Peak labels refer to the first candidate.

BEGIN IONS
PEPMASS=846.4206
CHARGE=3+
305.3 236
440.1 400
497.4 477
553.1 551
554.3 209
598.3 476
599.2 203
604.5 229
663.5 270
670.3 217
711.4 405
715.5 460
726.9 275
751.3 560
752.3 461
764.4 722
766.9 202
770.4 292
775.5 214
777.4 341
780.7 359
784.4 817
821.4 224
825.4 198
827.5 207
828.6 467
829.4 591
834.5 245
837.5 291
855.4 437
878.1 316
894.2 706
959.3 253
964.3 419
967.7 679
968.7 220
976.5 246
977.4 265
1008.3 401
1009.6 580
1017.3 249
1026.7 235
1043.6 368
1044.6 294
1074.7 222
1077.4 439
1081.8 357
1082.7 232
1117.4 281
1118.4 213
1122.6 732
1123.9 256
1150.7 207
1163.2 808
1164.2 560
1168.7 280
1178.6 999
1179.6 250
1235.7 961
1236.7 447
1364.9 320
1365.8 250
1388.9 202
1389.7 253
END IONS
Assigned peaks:
305.3 → y3
670.3 → y6
784.4 → y8
855.4 → y9
894.2 → y17++
967.7 → y18++
1017.3 → y19++
1081.8 → y20++
1163.2 → y21++
751.3 → b6
1008.3 → b18++
1043.6 → b19++
1117.4 → b20++
First choice: VLYEVFPMSFLVEQAGGM(ox)AFTGK [fairly high]
Theoretical neutral mass: 2536.2382 Da
Intensity explained: 25%
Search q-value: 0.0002
Protein: Fructose-1,6-bisphosphatase, cytosolic (KP509_30G031700, A0A8T2R3A9)
Protein's organism: Ceratopteris richardii

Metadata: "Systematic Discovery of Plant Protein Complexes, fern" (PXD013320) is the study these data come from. In terms of species, the sample is from Ceratopteris richardii. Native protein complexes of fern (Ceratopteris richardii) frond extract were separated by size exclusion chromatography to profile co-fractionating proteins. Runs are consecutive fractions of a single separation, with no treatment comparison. The digestion used trypsin. MS instrument: Orbitrap Fusion. Fragments were measured at unit resolution, so match them within 0.5 m/z.